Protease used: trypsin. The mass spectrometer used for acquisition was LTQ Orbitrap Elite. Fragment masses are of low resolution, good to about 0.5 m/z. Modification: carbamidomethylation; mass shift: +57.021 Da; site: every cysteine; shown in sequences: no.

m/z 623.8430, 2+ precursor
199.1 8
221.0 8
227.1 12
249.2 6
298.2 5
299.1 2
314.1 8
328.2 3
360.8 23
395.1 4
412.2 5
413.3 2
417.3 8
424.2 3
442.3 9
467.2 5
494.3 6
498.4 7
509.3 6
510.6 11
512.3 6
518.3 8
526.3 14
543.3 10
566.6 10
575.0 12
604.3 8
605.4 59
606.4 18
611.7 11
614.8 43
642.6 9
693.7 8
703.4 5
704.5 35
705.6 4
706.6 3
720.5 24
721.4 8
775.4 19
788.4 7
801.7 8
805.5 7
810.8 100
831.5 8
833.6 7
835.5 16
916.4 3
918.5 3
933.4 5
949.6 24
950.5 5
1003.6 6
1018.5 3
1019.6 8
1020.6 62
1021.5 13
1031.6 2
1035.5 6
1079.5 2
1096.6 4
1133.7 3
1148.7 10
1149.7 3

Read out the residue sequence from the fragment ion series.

The precursor m/z of 623.8430 at charge 2+ translates to a neutral mass of 1245.671 Da.

The y series is read from the C-terminus and starts from water plus a proton (19.018):
y? 314.1: +295.1 = an unresolved gap
y? 442.3: +128.2 = K/Q
y? 605.4: +163.1 = Y
y? 704.5: +99.1 = V
y? 835.5: +131.0 = M
y? 949.6: +114.1 = N
y? 1020.6: +71.0 = A
y? 1133.7: +113.1 = L/I
MH+ minus the last y ion: 113.0 = L/I

Start at 1.007 (a proton) and follow the b series from the N-terminus:
b2 227.1: +226.1 = a gap that fits E + P, or L/I + L/I (order open)
b3 298.2: +71.1 = A
b4 412.2: +114.0 = N
b5 543.3: +131.1 = M
b7 805.5: +262.2 = a gap that fits D + F, or D + M(+15.99), or M + M, or V + Y (order open)
b8 933.4: +127.9 = K/Q
b9 1096.6: +163.2 = Y
Subtract the last b ion from the whole peptide (MH+, less water): 132.1 = an unresolved gap

Reading, N- to C-terminus: LLANMVY(K/Q)Y(132.1 Da) (unresolved stretches are given as masses). Mass does not tell L from I, so L stands for either.

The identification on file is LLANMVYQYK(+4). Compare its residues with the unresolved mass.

132.1 Da is K(+4), whose residues add up to 132.120.
Peptide mass: 1245.673 Da (calculated).

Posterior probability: 0.99
Peak assignments:
ion	m/z
a2	199.1
b2	227.1
b3	298.2
y2	314.1
b4	412.2
y3-H2O	424.2
y3	442.3
b5-NH3	526.3
b5	543.3
y4	605.4
y4 isotope	606.4
prec-H2O 2+	614.8
y5	704.5
y5 isotope	705.6
b7-NH3	788.4
b7	805.5
y6	835.5
b8-NH3	916.4
b8	933.4
y7	949.6
y7 isotope	950.5
y8-NH3	1003.6
y8	1020.6
y8 isotope	1021.5
b9-NH3	1079.5
b9	1096.6
y9	1133.7